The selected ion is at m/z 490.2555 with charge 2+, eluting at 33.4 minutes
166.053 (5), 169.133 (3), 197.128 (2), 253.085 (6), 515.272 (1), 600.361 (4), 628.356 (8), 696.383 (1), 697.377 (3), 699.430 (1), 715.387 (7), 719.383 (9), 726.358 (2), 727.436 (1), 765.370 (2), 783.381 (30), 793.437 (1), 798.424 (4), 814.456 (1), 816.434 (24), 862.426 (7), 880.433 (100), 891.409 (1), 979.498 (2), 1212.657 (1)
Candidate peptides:
- VPGGRFISM(ox) - 0.99
Chemical formula: C43H70N12O12S
Precursor error: +0.8 ppm
Share of listed intensity explained: 89%
Protein's organism: Homo sapiens
Residues the ladder does not order: G4-I7
Peaks accounted for: y1 at 166.053, a2 at 169.133, b2 at 197.128, y2 at 253.085, int PGGRF at 515.272, int PGGRFI at 628.356, y7-CH4SO at 719.383, y6 at 726.358, y7-H2O at 765.370, y7 at 783.381, b8 at 814.456, y8-CH4SO at 816.434, y8-H2O at 862.426, y8 at 880.433, precursor at 979.498

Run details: The biological source of the sample is Homo sapiens. Sample conditions: strain: C1R.B*07:02; material: B-lymphoblastoid cells; genotype: transfected with HLA-B*07:02; treatment: uninfected; extract: HLA class I peptides immunopurified with W6/32 antibody; fraction: pool 8. Take into account that no protease digestion was applied to these peptides. Acquisition was done on Q Exactive.